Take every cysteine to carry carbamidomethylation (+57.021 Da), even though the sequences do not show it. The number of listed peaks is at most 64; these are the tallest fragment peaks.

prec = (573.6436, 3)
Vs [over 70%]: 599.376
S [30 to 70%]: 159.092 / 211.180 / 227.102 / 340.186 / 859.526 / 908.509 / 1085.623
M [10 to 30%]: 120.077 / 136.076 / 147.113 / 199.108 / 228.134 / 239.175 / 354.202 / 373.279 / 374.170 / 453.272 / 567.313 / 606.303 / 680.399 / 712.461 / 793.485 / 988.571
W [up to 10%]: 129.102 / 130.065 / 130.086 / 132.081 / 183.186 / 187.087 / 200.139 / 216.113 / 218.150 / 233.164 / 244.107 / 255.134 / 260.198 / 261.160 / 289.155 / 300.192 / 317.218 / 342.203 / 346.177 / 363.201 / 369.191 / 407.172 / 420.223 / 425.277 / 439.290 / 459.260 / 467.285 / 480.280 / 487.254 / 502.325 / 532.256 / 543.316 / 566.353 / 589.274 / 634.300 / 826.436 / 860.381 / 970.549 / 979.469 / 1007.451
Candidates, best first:
#1 GGIYGWPEFLPELLK (0.99)
Mods: none
Molecular formula: C85H123N17O21
Calculated mass: 1717.9079 Da
Precursor error: +0.6 ppm
Share of listed intensity explained: 63%
Bond coverage: 10 of 14
Residues the ladder does not order: G1-I3, Y4-W6
Assigned peaks: y1-18 = 129.102 | y1-17 = 130.086 | imm Y = 136.076 | y1 = 147.113 | imm W = 159.092 | internal PE-28 = 199.108 | a3 = 200.139 | internal GW-28 = 216.113 | internal PE = 227.102 | b3 = 228.134 | internal FL-28 = 233.164 | internal GW = 244.107 | y2 = 260.198 | internal FL = 261.160 | y5(2+) = 300.192 | internal LPE = 340.186 | y3 = 373.279 | internal PEF = 374.170 | internal YGW = 407.172 | internal LPEL = 453.272 | internal PEFL = 487.254 | y4 = 502.325 | y9(2+) = 543.316 | y5 = 599.376 | a6 = 606.303 | b6 = 634.300 | y6 = 712.461 | y7 = 859.526 | b8 = 860.381 | y8-18 = 970.549 | a9 = 979.469 | y8 = 988.571 | b9 = 1007.451 | y9 = 1085.623

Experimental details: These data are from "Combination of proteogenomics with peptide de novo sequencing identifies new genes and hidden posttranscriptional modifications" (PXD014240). Species sampled: Sordaria macrospora. Digestion: trypsin.